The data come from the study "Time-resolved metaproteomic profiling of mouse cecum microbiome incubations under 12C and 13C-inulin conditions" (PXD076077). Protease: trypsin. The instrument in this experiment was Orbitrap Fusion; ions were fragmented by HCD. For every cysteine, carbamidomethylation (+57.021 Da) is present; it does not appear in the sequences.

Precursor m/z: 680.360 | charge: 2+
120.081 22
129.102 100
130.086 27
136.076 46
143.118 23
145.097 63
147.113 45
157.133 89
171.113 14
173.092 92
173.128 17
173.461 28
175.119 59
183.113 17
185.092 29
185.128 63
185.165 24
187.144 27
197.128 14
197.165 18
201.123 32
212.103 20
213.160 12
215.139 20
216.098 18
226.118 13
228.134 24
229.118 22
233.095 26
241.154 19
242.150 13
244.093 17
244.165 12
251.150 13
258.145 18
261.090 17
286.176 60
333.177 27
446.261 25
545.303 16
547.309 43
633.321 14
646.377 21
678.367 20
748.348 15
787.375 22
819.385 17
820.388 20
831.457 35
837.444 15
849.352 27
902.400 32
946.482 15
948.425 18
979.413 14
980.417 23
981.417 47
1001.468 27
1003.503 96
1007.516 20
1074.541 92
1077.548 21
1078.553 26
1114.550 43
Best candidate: TAIAGDGQVTLGEK - firm, 99%
Modifications: none; Molecular formula: C57H98N16O22; Monoisotopic mass: 1358.7042 Da; Matched intensity: 40%; Bond coverage: 10 of 13; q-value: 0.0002; Precursor neutral mass: 1358.705 Da
Peak labels:
129.102 y1-H2O
1003.503 y10
173.092 b2
1074.541 y11
145.097 a2
286.176 b3
147.113 y1
547.309 y5
831.457 y8
333.177 y3
130.086 y1-NH3
446.261 y4
646.377 y6
258.145 y2-H2O
244.093 AGD internal
946.482 y9
242.150 IAG internal